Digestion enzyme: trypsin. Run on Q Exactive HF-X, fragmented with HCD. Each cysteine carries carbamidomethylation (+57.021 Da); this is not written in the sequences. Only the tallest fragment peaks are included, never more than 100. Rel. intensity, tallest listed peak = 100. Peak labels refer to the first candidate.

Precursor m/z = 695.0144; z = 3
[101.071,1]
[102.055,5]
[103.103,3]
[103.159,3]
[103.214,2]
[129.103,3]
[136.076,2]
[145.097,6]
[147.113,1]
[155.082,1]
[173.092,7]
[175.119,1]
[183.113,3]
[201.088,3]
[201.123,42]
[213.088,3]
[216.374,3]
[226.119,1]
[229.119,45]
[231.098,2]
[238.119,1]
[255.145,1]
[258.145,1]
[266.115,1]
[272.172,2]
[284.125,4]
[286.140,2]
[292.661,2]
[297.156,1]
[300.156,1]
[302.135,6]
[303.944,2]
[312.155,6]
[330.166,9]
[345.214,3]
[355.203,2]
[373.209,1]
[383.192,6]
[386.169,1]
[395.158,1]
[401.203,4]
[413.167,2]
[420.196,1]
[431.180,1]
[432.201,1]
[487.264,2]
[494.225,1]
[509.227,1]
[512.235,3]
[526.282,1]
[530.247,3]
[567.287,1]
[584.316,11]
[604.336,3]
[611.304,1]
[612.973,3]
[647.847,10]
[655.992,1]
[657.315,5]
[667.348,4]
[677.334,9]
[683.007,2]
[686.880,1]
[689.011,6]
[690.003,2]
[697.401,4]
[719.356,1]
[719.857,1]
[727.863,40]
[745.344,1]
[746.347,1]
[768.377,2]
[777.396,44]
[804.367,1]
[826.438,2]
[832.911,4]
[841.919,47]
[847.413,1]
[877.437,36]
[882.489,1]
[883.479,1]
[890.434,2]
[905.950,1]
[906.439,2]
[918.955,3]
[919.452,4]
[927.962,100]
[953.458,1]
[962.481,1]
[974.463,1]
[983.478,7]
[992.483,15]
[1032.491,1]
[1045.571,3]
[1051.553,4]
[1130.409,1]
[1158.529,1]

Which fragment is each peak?
- immonium Q, 101.071
- immonium E, 102.055
- TA-28 internal, 145.097
- TA-18 internal, 155.082
- TA internal, 173.092
- y1, 175.119
- AE internal, 201.088
- a2, 201.123
- ET-18 internal, 213.088
- PQ internal, 226.119
- b2, 229.119
- ET internal, 231.098
- y2-17, 255.145
- y2, 272.172
- ETA-18 internal, 284.125
- y5^2, 292.661
- AEV internal, 300.156
- ETA internal, 302.135
- b3-18, 312.155
- b3, 330.166
- a4, 373.209
- b4-18, 383.192
- b4, 401.203
- ETAE internal, 431.180
- y4, 487.264
- b5-18, 512.235
- y9^2, 526.282
- b5, 530.247
- y5-17, 567.287
- y5, 584.316
- y10^2, 604.336
- b6-18, 611.304
- y11^2, 647.847
- precursor-18^3, 689.011
- y6, 697.401
- y12-17^2, 719.356
- y12-17^2+i, 719.857
- y12^2, 727.863
- y13^2, 777.396
- y7, 826.438
- y14-18^2, 832.911
- y14^2, 841.919
- y15^2, 877.437
- b16^2, 906.439
- y16-18^2, 918.955
- y16-17^2, 919.452
- y16^2, 927.962
- y17-18^2, 983.478
- y17^2, 992.483
- y9, 1051.553

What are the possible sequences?
1) VETAEVCSRPQELPQSPR	confident